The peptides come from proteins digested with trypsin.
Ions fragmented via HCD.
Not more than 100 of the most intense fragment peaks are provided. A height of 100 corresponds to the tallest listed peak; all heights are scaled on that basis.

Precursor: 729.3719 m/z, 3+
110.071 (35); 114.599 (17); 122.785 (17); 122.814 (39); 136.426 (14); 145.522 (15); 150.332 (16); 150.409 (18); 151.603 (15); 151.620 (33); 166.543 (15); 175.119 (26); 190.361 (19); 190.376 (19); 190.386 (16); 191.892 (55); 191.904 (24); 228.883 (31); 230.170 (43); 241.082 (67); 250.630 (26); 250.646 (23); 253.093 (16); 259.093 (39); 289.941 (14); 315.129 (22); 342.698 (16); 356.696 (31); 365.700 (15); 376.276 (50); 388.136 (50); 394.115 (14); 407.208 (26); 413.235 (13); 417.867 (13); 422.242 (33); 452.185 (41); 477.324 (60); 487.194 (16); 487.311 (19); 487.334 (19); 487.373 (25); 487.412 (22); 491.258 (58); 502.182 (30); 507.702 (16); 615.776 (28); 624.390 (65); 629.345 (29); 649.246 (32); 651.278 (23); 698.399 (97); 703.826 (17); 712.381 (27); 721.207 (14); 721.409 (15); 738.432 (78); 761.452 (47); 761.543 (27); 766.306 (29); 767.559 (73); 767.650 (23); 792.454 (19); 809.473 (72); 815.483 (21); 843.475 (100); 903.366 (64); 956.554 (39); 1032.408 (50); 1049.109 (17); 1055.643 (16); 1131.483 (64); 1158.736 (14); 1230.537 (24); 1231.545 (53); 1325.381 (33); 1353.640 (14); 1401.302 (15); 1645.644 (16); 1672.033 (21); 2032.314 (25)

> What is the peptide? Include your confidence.
(tmt)-DLGNTLIVVEHDEDTMR
Assignment confidence: near certain
Also possible: none

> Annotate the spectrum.
y1 175.119
y3 407.208
y5 651.278
y6 766.306
y7 903.366
y7++ 452.185
y8 1032.408
y9 1131.483
y10 1230.537
y10++ 615.776
b4 629.345
b6 843.475
b7 956.554
b8 1055.643
y8-H2O++ 507.702
b5-H2O 712.381
a3 487.311
a6 815.483
imm. H 110.071
intact tag 230.170

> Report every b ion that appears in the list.
b4, b6, b7 and b8.

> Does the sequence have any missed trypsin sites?
There are none.

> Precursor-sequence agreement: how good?
That is an error of +2.3 ppm, since the calculated m/z is 729.3702.

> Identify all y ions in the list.
y1, y3, y5, y6, y7, y8, y9 and y10.